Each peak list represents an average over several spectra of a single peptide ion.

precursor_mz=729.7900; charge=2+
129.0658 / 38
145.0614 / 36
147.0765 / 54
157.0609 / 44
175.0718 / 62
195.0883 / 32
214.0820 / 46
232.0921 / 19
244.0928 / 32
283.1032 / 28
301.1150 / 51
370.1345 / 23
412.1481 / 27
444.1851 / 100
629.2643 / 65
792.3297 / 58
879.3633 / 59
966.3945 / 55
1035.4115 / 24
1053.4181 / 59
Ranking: {"SSSGSSSSYGQHGSGS": 0.90}
Mods: none
Formula: C55H83N19O28
Monoisotopic mass: 1457.5655 Da
Matched intensity: 82%
Protein: Hornerin (HRNR, Q86YZ3)
Organism: Homo sapiens
Order taken from the database: S3-S5, G10-Q11, H12-S16
Annotated peaks: 444.1851 = y5, 629.2643 = y7, 175.0718 = b2, 1053.4181 = y11, 879.3633 = y9, 792.3297 = y8, 966.3945 = y10, 147.0765 = a2, 301.1150 = b4-H2O, 157.0609 = b2-H2O, 145.0614 = y2-H2O, 195.0883 = internal HG, 244.0928 = b3-H2O, 1035.4115 = y11-H2O, 232.0921 = y3-H2O

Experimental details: The material is from Homo sapiens. Note that fragmentation was by HCD.